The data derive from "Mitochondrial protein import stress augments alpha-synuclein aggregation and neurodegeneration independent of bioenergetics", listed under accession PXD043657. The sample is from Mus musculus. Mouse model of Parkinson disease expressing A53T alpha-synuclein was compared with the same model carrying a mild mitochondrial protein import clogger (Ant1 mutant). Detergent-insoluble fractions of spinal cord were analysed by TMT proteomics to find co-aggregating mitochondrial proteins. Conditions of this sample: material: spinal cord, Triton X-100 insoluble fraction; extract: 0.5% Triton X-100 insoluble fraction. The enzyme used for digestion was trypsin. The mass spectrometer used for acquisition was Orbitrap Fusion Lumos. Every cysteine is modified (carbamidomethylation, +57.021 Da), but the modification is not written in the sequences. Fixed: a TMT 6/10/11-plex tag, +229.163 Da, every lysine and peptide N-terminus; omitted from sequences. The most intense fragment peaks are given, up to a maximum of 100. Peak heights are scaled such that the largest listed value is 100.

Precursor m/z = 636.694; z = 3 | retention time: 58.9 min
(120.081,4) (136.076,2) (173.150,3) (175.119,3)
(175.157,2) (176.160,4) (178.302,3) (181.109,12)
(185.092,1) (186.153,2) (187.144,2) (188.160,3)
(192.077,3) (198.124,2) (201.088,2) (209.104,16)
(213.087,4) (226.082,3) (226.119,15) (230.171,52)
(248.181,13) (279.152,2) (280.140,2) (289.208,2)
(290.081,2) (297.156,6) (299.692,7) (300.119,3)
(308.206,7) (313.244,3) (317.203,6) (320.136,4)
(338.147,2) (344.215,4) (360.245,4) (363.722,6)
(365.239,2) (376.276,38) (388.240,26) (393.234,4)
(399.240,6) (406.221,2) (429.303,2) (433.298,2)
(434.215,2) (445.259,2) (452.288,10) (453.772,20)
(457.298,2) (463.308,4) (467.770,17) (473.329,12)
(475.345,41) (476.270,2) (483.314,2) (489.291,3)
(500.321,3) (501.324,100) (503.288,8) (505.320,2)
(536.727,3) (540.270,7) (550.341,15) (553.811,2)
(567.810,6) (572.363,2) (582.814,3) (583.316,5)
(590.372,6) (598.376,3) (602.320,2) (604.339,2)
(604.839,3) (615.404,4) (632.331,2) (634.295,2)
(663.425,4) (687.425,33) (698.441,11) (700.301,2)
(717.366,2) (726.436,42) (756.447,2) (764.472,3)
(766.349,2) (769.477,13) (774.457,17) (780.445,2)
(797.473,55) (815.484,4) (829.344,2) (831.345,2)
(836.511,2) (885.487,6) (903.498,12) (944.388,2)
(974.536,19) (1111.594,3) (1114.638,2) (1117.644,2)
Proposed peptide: SALPQAHAESPDVK (confidence 0.99)
PTMs: only the fixed ones
Elemental formula: C78[13C]8H140N20[15N]2O26
Monoisotopic mass: 1907.0518 Da
Cleavages seen: 13 of 13
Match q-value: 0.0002
Measured neutral mass: 1907.060 Da
Ion assignments: b3 at 501.324 | b6 at 797.473 | whole tag at 230.171 | b5 at 726.436 | y2 at 475.345 | y1 at 376.276 | y4 at 687.425 | b2 at 388.240 | y7 at 974.536 | y5 at 774.457 | b7^2 at 467.770 | int. AH at 209.104 | int. PQ at 226.119 | a6 at 769.477 | y6 at 903.498 | int. AH-CO at 181.109 | a3 at 473.329 | a5 at 698.441 | b8^2 at 503.288 | y3 at 590.372 | int. PQA at 297.156 | b9^2 at 567.810 | b1 at 317.203 | y6-H2O at 885.487 | a2 at 360.245 | y4^2 at 344.215 | int. PD at 213.087 | int. HAE-H2O at 320.136 | y8 at 1111.594 | b4 at 598.376 | y9-H2O^2 at 582.814 | int. SPD at 300.119 | int. HAE at 338.147 | int. PQAHAE at 634.295 | b6-NH3 at 780.445 | int. AHA at 280.140 | int. AE at 201.088 | a1 at 289.208 | int. PQ-CO at 198.124 | int. PQAH at 434.215 | y3-H2O at 572.363 | b3-H2O at 483.314 | y5-H2O at 756.447 | b12^2 at 717.366 | b10-H2O^2 at 602.320 | int. SP at 185.092